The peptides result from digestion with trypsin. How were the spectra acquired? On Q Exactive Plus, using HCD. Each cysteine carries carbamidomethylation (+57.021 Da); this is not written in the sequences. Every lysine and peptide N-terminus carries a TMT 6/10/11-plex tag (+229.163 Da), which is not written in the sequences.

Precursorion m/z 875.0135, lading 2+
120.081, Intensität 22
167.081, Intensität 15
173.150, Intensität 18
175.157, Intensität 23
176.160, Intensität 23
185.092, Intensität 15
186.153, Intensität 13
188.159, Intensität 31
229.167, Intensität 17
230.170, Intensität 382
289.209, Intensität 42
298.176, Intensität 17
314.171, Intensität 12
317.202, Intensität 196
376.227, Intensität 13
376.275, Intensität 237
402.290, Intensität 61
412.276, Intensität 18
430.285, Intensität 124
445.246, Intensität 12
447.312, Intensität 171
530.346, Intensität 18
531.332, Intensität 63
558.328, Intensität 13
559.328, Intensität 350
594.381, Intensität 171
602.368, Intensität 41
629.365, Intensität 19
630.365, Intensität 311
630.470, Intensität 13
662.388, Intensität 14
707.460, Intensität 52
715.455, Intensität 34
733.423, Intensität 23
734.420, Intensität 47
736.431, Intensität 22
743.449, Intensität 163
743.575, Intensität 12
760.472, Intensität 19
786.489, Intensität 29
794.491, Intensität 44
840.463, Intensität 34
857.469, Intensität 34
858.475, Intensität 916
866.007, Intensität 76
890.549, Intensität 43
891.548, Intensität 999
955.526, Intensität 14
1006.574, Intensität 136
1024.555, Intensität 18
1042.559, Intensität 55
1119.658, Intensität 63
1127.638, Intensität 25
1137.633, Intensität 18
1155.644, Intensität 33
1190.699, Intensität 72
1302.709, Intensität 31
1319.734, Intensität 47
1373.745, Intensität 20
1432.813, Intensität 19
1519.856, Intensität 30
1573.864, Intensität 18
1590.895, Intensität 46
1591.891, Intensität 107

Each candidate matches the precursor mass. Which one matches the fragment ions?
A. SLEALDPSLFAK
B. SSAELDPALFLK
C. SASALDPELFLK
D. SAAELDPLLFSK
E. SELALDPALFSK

Candidate A. How many b and y ions does each candidate match? 22 for A, 4 for B, 5 for C, 4 for D and 14 for E.

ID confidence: high, 99%
Fragment assignments:
imm(F) 120.081
internal PS-18 167.081
internal PS 185.092
intact tag 230.170
a1 289.209
internal PSL 298.176
internal LEA 314.171
b1 317.202
y1 376.275
a2 402.290
b2-18 412.276
b2 430.285
internal PSLF 445.246
y2 447.312
a3 531.332
b3 559.328
y3 594.381
a4 602.368
b4 630.365
y4 707.460
a5 715.455
b5 743.449
y5 794.491
b6-18 840.463
b6 858.475
p-18^2 866.007
y6 891.548
b7 955.526
y7 1006.574
b8-18 1024.555
b8 1042.559
y8 1119.658
b9-18 1137.633
b9 1155.644
y9 1190.699
b10 1302.709
y10 1319.734
b11 1373.745
y11 1432.813